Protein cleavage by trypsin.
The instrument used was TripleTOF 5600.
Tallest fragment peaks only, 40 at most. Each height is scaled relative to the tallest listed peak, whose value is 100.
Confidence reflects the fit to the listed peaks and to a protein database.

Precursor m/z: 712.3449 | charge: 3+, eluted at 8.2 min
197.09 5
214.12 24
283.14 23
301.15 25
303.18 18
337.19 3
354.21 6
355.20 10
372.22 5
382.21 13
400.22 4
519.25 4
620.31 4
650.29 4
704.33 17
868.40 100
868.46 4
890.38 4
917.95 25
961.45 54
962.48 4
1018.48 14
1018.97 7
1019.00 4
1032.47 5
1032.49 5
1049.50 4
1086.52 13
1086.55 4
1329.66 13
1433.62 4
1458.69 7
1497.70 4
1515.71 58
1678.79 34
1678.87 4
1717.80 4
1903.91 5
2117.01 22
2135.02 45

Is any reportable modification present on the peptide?
No, none to report.

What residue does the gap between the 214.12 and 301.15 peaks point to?
Peak-to-peak difference 87.03; matches serine (S), residue mass 87.03.

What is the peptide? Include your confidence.
VNSVGYGESRPVADNATDAGR
Conf.: almost certain, 99%

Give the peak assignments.
868.40: y17^2, 1515.71: y15, 961.45: y19^2, 2135.02: prec, 1678.79: y16, 917.95: y18^2, 301.15: b3, 214.12: b2, 283.14: b3-H2O, 303.18: y3, 704.33: y7, 1018.48: y20^2, 1329.66: y13, 382.21: b4-H2O, 1086.52: y11, 1458.69: y14, 372.22: a4, 1903.91: b19, 197.09: b2-NH3, 1032.47: b10-NH3, 519.25: y5, 620.31: b6, 890.38: y9, 400.22: b4, 1717.80: b17, 1497.70: y15-H2O, 1049.50: b10

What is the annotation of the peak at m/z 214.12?
m/z 214.12 is assigned as b2, that is, the first 2 residues (VN), charge 1+.

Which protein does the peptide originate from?
OmpA family protein (YA0595_07895, A0AAW4DW74), residues 309 to 329 (shared; other genes: 4).